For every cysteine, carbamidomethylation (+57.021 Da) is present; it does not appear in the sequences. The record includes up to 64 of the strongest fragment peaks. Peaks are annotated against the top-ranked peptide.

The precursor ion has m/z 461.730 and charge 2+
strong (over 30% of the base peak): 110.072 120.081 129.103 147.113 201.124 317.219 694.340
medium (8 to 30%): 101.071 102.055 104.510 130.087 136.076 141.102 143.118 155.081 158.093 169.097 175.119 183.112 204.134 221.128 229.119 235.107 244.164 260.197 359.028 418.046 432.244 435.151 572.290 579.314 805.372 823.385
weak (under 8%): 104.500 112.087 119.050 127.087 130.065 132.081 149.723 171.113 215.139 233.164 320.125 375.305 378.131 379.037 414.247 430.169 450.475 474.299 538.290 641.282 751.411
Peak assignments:
- E immonium, 102.06
- F immonium, 120.08
- y1-H2O, 129.10
- y1-NH3, 130.09
- GL-CO internal, 143.12
- y1, 147.11
- GL internal, 171.11
- a2, 201.12
- b2, 229.12
- y2, 260.20
- y3, 317.22
- FDG internal, 320.13
- DFD internal, 378.13
- y4, 432.24
- DFDG internal, 435.15
- y5, 579.31
- y6, 694.34
- y7-H2O, 805.37
- y7, 823.39
Peptide: VEDFDGLK
Match confidence: 99%
Lower-ranked matches: none
PTMs: none; Chemical formula: C41H63N9O15; Monoisotopic mass: 921.4444 Da; Share of listed intensity explained: 56%; Bonds covered: 7 of 7; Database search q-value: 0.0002; Measured neutral mass: 921.445 Da; Order not shown by the fragments: none

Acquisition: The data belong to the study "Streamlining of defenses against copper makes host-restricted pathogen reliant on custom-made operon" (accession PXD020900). The sample was obtained from Bordetella bronchiseptica. The sample: material: cells; medium: Stainer-Scholte medium. The proteins underwent trypsin digestion. Instrument of acquisition: Q Exactive.